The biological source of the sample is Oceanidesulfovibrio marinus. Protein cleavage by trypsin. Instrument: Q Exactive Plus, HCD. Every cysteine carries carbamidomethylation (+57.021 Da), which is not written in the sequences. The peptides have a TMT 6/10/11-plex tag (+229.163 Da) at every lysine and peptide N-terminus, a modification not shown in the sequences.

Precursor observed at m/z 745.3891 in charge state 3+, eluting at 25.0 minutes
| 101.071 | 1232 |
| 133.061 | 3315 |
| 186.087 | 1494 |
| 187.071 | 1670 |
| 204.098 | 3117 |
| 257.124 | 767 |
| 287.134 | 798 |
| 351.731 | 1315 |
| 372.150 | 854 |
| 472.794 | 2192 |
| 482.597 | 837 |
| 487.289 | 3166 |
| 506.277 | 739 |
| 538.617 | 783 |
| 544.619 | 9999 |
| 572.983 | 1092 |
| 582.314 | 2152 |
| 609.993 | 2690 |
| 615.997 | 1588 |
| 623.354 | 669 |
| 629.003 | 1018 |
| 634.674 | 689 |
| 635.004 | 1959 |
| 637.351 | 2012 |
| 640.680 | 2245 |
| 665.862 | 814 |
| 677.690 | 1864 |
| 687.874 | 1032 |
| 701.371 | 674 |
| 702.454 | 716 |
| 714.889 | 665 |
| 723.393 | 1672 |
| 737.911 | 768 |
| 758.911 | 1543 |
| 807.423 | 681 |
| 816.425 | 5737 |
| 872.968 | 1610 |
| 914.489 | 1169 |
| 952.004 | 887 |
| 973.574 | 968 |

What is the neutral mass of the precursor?
M = (m/z − 1.00728) × 3 = 2233.145 Da.

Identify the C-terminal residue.
N, that is, asparagine.

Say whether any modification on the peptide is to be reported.
Modifications to report: none.

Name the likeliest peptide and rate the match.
{"KDGVDYHTAADLTGQAN": 0.99}

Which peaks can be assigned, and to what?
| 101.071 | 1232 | immonium Q
| 133.061 | 3315 | y1
| 186.087 | 1494 | y2-H2O
| 187.071 | 1670 | y2-NH3
| 204.098 | 3117 | y2
| 257.124 | 767 | int. GQA
| 287.134 | 798 | int. TGQ
| 351.731 | 1315 | b2^2
| 372.150 | 854 | y4-NH3
| 472.794 | 2192 | unassigned
| 482.597 | 837 | unassigned
| 487.289 | 3166 | b5^2
| 506.277 | 739 | unassigned
| 538.617 | 783 | unassigned
| 544.619 | 9999 | unassigned
| 572.983 | 1092 | unassigned
| 582.314 | 2152 | unassigned
| 609.993 | 2690 | unassigned
| 615.997 | 1588 | unassigned
| 623.354 | 669 | unassigned
| 629.003 | 1018 | unassigned
| 634.674 | 689 | unassigned
| 635.004 | 1959 | unassigned
| 637.351 | 2012 | b7^2
| 640.680 | 2245 | unassigned
| 665.862 | 814 | unassigned
| 677.690 | 1864 | unassigned
| 687.874 | 1032 | b8^2
| 701.371 | 674 | unassigned
| 702.454 | 716 | b2
| 714.889 | 665 | unassigned
| 723.393 | 1672 | b9^2
| 737.911 | 768 | unassigned
| 758.911 | 1543 | b10^2
| 807.423 | 681 | b11-H2O^2
| 816.425 | 5737 | b11^2
| 872.968 | 1610 | b12^2
| 914.489 | 1169 | b13-H2O^2
| 952.004 | 887 | b14^2
| 973.574 | 968 | b5

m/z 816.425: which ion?
m/z 816.425 is labelled b11^2, which refers to the first 11 residues (KDGVDYHTAAD), charge 2+.

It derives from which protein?
fructose-bisphosphate aldolase (E8L03_18205, A0ABX6NJE4), residues 210 to 226 (other genes whose proteins hold it: 1).

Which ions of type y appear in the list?
y1 and y2.